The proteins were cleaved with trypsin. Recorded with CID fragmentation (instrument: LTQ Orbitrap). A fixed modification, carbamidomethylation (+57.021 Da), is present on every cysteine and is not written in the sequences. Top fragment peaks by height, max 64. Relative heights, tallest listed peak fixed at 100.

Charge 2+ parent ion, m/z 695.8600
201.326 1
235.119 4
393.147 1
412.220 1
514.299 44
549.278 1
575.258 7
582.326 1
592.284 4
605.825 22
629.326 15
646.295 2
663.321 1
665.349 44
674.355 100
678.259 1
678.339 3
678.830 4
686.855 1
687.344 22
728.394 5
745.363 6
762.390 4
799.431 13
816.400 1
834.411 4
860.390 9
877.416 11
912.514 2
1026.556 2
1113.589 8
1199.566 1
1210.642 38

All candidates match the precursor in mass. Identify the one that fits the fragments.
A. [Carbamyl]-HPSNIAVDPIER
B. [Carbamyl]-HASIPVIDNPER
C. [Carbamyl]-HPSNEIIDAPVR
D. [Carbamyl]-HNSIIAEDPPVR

A

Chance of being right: 0.85
Matched peaks: 514.30 -> y4 | 1210.64 -> y11 | 687.34 -> precursor-17(2+) | 605.83 -> y11(2+) | 629.33 -> y5 | 799.43 -> y7 | 877.42 -> b8 | 860.39 -> b8-17 | 1113.59 -> y10 | 575.26 -> b5-17 | 745.36 -> b7-17 | 728.39 -> y6 | 762.39 -> b7 | 592.28 -> b5 | 912.51 -> y8 | 646.30 -> b6-17 | 1026.56 -> y9 | 412.22 -> int PSNI | 663.32 -> b6 | 582.33 -> int PSNIAV | 686.86 -> precursor-18(2+) | 1199.57 -> b11-17